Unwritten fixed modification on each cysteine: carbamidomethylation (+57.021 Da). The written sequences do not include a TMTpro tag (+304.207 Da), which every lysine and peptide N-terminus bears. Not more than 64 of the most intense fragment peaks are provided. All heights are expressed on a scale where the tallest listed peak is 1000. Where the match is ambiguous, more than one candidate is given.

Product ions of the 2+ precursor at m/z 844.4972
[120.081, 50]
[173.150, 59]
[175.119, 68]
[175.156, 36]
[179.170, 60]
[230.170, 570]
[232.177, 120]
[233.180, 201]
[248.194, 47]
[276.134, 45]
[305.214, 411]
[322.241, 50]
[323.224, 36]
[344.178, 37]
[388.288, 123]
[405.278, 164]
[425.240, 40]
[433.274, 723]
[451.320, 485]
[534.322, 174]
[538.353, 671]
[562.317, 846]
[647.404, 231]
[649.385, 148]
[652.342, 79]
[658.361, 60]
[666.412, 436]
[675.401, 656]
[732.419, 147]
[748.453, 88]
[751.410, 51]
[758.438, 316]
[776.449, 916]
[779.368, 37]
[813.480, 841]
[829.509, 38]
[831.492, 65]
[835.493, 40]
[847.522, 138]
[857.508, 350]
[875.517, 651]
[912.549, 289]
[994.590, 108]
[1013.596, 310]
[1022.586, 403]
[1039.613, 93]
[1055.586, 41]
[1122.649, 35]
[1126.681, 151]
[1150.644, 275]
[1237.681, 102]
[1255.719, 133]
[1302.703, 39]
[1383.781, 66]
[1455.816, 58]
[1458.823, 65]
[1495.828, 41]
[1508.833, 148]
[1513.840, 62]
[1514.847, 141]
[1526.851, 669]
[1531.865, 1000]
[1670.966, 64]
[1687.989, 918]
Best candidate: QELTVFQSK
How sure: 99%
Other contenders: none
PTMs: only the fixed ones | Monoisotopic mass: 1686.9802 Da | Error: -0.2 ppm | From protein: Talin-2 (TLN2, Q9Y4G6) | Protein positions: 2156-2164 | Organism: Homo sapiens
Annotated peaks:
| m/z | ion |
|---|---|
| 120.081 | Imm-F |
| 276.134 | internal FQ |
| 305.214 | intact tag |
| 405.278 | a1 |
| 433.274 | b1 |
| 451.320 | y1 |
| 534.322 | a2 |
| 538.353 | y2 |
| 562.317 | b2 |
| 647.404 | a3 |
| 649.385 | y3-17 |
| 666.412 | y3 |
| 675.401 | b3 |
| 748.453 | a4 |
| 758.438 | b4-18 |
| 776.449 | b4 |
| 813.480 | y4 |
| 835.493 | prec-18^2 |
| 847.522 | a5 |
| 857.508 | b5-18 |
| 875.517 | b5 |
| 912.549 | y5 |
| 994.590 | a6 |
| 1013.596 | y6 |
| 1022.586 | b6 |
| 1122.649 | a7 |
| 1126.681 | y7 |
| 1150.644 | b7 |
| 1237.681 | b8 |
| 1255.719 | y8 |
| 1687.989 | prec |

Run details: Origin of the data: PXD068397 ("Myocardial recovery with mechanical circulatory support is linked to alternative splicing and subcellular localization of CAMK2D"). Sample source (organism): Homo sapiens. The sample was digested using trypsin. Measurements were performed with Q Exactive HF-X as the instrument. Where isotope peaks gave a fragment's charge, it was converted to its singly charged m/z.